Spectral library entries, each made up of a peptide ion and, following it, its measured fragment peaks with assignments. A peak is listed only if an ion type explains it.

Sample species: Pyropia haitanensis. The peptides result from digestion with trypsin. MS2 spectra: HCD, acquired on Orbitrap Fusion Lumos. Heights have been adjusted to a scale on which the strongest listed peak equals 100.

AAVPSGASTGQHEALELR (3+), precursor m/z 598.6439
(157.097 | 8) internal PS-CO
(175.118 | 16) y1
(185.091 | 10) internal PS
(197.127 | 18) internal VP
(242.152 | 9) b3
(288.204 | 17) y2
(313.152 | 10) internal PSGA
(417.244 | 8) y3
(518.263 | 45) y9-NH3++
(577.305 | 14) y10++
(601.366 | 24) y5
(620.819 | 23) y11++
(656.344 | 11) y12++
(684.850 | 57) y13++
(719.352 | 12) y14-H2O++
(719.860 | 14) y14-NH3++
(728.365 | 78) y14++
(730.405 | 18) y6
(767.884 | 9) y15-H2O++
(768.375 | 9) y15-NH3++
(776.892 | 100) y15++
(867.464 | 30) y7
(995.545 | 8) y8
(1052.547 | 21) y9
(1153.618 | 13) y10
(1240.623 | 15) y11
Confidence in the match: 0.99

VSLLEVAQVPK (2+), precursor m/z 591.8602
(147.113 | 11) y1
(159.114 | 14) a2
(173.130 | 11) internal SL-CO
(187.107 | 42) b2
(201.125 | 15) internal SL
(244.166 | 81) y2
(282.182 | 71) b3-H2O
(299.171 | 22) internal VAQ
(300.191 | 17) b3
(542.334 | 45) y5
(641.396 | 58) b6
(770.445 | 100) y7
(883.527 | 71) y8
(1083.648 | 34) y10
Confidence in the match: 0.99

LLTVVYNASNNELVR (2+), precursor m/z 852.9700
(175.118 | 15) y1
(227.175 | 21) b2
(310.211 | 23) b3-H2O
(328.229 | 19) b3
(902.474 | 29) y8
(1016.516 | 37) y9
(1179.584 | 100) y10
(1278.656 | 38) y11
(1478.777 | 21) y13
Confidence in the match: 0.99